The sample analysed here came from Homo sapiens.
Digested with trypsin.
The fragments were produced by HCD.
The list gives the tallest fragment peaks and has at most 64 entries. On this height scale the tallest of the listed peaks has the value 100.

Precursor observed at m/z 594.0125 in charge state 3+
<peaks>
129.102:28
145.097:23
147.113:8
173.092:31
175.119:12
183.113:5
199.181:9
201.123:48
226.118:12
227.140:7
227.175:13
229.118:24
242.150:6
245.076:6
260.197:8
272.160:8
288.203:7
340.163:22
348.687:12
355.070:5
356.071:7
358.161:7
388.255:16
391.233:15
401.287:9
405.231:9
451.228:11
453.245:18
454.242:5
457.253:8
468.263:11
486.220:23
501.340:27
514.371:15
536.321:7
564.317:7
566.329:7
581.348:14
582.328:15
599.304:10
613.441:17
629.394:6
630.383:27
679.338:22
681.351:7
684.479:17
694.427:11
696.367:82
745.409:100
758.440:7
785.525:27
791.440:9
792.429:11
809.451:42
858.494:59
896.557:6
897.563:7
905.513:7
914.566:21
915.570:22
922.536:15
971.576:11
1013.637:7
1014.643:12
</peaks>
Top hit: DLKPQNLLIN(+0.98)ELGAIK (0.99)
Precursor mass error: +0.8 ppm
Neutral mass: 1779.016 Da
Stretches of unproven order: D1-L2, K3-Q5, G13-A14
Identified fragments: 745.409 [y7], 696.367 [b6], 858.494 [y8], 201.123 [a2], 809.451 [b7], 129.102 [y1-H2O], 630.383 [y6], 501.340 [y5], 229.118 [b2], 340.163 [internal-PQN], 679.338 [b6-NH3], 453.245 [internal-PQNL], 388.255 [y4], 582.328 [b5], 922.536 [b8], 227.175 [internal-LL], 226.118 [internal-PQ], 348.687 [b6^2], 792.429 [b7-NH3], 971.576 [y9], 791.440 [b7-H2O], 199.181 [internal-LL-CO], 405.231 [b7^2], 260.197 [y2], 147.113 [y1], 905.513 [b8-NH3], 566.329 [internal-PQNLL], 358.161 [internal-IN(+0.98)E], 564.317 [b5-H2O], 242.150 [internal-LGA], 245.076 [internal-N(+0.98)E]